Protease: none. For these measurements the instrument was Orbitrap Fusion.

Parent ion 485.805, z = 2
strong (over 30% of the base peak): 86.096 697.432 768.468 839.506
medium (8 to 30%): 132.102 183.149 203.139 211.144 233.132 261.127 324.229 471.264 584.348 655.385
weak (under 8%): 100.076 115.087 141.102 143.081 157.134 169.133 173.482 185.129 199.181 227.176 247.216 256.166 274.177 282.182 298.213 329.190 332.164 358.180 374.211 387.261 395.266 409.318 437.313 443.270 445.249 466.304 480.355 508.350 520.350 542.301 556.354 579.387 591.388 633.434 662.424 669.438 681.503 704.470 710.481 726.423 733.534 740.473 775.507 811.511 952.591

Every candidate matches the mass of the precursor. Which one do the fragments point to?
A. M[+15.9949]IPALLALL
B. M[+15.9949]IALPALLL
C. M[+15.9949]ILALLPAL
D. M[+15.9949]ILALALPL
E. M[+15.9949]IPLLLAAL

Answer: E

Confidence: almost certain
Peak annotations: {"y1": 132.102, "y2": 203.139, "y3": 274.177, "y4": 387.261, "y7": 710.481, "b2": 261.127, "b3": 358.180, "b4": 471.264, "b5": 584.348, "b6": 697.432, "b7": 768.468, "b8": 839.506, "y2-H2O": 185.129, "y3-H2O": 256.166, "b5-CH4SO": 520.350, "b6-CH4SO": 633.434, "b7-CH4SO": 704.470, "b8-CH4SO": 775.507, "a2": 233.132, "a4": 443.270, "a5": 556.354, "a6": 669.438, "a7": 740.473, "a8": 811.511, "internal-AA-CO": 115.087, "internal-AA": 143.081, "internal-IP-CO": 183.149, "internal-LL-CO": 199.181, "internal-IP": 211.144, "internal-LL": 227.176, "internal-LLA": 298.213, "internal-IPL": 324.229, "internal-IPLL": 437.313, "internal-PLLLA": 508.350, "internal-PLLLAA": 579.387, "Imm-L/I": 86.096}